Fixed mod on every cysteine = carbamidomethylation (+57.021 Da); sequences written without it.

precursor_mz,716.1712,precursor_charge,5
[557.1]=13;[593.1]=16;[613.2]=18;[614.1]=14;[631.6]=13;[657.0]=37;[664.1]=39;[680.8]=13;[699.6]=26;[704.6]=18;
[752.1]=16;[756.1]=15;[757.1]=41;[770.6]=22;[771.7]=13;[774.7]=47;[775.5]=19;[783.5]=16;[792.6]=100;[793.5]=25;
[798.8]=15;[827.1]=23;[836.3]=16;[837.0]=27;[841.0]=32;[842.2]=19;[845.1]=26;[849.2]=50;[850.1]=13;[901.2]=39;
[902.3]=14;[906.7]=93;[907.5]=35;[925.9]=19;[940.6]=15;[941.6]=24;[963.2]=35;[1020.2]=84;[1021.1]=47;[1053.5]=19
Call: SLIAGHMTEIMQLLNLDLADDSLMETPHRIAK
Match probability: 0.90
Modifications: none
Mass error: +1.3 ppm
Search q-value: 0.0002
Stretches of unproven order: S1-E9, L18-A19, D21-K32
Peak annotations: y16++ (906.7) | y18++ (1020.2) | y15++ (849.2) | y13++ (757.1) | b12++ (657.0) | y17++ (963.2) | y12++ (699.6) | b15++ (827.1) | b10+ (1053.5) | b11++ (593.1) | y20+++ (756.1) | b9+ (940.6) | y21+++ (798.8)

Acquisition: The protein sample was treated with trypsin for digestion. Acquired on LTQ Orbitrap Elite with CID. Fragments were measured at unit resolution, so match them within 0.5 m/z.